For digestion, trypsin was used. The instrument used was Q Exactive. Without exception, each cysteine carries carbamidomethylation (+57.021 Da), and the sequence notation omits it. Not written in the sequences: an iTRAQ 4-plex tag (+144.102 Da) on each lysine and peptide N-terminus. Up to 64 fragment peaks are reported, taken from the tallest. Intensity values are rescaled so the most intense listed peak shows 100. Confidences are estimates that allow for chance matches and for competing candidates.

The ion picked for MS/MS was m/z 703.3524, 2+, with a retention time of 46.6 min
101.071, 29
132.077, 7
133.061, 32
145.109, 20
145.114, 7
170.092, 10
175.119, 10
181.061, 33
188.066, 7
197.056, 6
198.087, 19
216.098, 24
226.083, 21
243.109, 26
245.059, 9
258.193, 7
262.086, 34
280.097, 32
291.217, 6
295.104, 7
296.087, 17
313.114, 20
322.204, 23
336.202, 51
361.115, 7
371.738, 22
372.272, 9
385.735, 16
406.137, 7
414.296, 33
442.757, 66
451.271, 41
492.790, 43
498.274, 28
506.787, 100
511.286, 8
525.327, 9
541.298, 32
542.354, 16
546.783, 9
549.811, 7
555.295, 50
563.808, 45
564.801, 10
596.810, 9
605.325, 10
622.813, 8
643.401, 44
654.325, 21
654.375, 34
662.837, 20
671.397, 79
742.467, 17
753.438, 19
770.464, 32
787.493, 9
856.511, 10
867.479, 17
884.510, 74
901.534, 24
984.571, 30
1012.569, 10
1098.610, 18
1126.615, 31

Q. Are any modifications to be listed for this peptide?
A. Yes, it carries oxidation on M9.

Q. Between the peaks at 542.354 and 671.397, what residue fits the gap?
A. The residue mass of glutamate (E) is 129.043, which matches the gap of 129.043.

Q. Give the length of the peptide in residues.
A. 10 residues.

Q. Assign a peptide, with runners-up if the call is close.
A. LRQEVNQNM(ox)N (secure)

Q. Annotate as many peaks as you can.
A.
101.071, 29 imm(Q)
132.077, 7 ?
133.061, 32 y1
145.109, 20 tag ion
145.114, 7 ?
170.092, 10 ?
175.119, 10 ?
181.061, 33 ?
188.066, 7 ?
197.056, 6 ?
198.087, 19 ?
216.098, 24 y2-CH4SO
226.083, 21 ?
243.109, 26 internal-NQ
245.059, 9 ?
258.193, 7 b1
262.086, 34 y2-H2O
280.097, 32 y2
291.217, 6 ?
295.104, 7 ?
296.087, 17 ?
313.114, 20 ?
322.204, 23 ?
336.202, 51 ?
361.115, 7 ?
371.738, 22 ?
372.272, 9 ?
385.735, 16 b5 2+
406.137, 7 ?
414.296, 33 b2
442.757, 66 b6 2+
451.271, 41 ?
492.790, 43 ?
498.274, 28 b7-NH3 2+
506.787, 100 b7 2+
511.286, 8 ?
525.327, 9 b3-NH3
541.298, 32 ?
542.354, 16 b3
546.783, 9 ?
549.811, 7 ?
555.295, 50 b8-NH3 2+
563.808, 45 b8 2+
564.801, 10 ?
596.810, 9 ?
605.325, 10 ?
622.813, 8 ?
643.401, 44 a4
654.325, 21 ?
654.375, 34 b4-NH3
662.837, 20 ?
671.397, 79 b4
742.467, 17 a5
753.438, 19 b5-NH3
770.464, 32 b5
787.493, 9 ?
856.511, 10 a6
867.479, 17 b6-NH3
884.510, 74 b6
901.534, 24 ?
984.571, 30 a7
1012.569, 10 b7
1098.610, 18 a8
1126.615, 31 b8